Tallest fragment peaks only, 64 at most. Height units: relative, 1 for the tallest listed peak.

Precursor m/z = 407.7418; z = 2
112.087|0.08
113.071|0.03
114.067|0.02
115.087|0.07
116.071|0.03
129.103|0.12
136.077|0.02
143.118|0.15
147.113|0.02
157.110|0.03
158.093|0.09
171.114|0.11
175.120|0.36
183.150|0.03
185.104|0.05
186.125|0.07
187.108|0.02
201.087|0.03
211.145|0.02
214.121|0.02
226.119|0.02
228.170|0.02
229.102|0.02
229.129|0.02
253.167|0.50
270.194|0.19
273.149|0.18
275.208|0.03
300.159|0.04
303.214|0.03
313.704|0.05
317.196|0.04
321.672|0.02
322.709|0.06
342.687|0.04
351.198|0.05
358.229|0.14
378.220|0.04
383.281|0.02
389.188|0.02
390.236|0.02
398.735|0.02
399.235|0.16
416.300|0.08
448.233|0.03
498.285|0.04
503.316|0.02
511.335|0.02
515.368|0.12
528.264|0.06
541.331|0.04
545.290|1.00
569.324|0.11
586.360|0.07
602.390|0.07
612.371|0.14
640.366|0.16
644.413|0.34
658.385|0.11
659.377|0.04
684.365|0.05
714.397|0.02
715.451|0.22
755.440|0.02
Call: LRPMAAR
Est. probability: 98%
Formula: C34H63N13O8S | Error: +5.8 ppm | Explained intensity: 59% | Bond coverage: 6 of 6 | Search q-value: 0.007 | Protein match: 5-formyltetrahydrofolate cyclo-ligase (DEACI_0617, A0A8S0X4D3) | Species: Acididesulfobacillus acetoxydans | Order not shown by the fragments: none
What each peak is:
545.290: y5
253.167: b2-NH3
175.120: y1
270.194: b2
273.149: y5 2+
399.235: precursor-NH3 2+
640.366: b6
612.371: a6
569.324: b5
158.093: y1-NH3
112.087: immonium R-NH3
528.264: y5-NH3
351.198: y6 2+
684.365: y6-NH3
342.687: y6-NH3 2+
541.331: a5
317.196: y3
498.285: b4
448.233: y4
157.110: y1-H2O
229.129: y2-NH3
229.102: int PM
398.735: precursor-H2O 2+

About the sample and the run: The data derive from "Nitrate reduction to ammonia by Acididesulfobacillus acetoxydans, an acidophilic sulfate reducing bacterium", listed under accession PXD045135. The material is from Acididesulfobacillus acetoxydans. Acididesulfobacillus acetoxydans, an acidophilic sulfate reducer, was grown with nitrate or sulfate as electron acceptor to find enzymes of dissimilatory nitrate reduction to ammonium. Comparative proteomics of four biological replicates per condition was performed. Sample conditions: strain: DSM 29876; material: cells; medium: anoxic basal medium with glycerol and yeast extract; time: mid-exponential phase; treatment: sulfate as electron acceptor (20 mM sulfate). Digestion protease: trypsin. Acquired on Orbitrap Exploris 480 with HCD.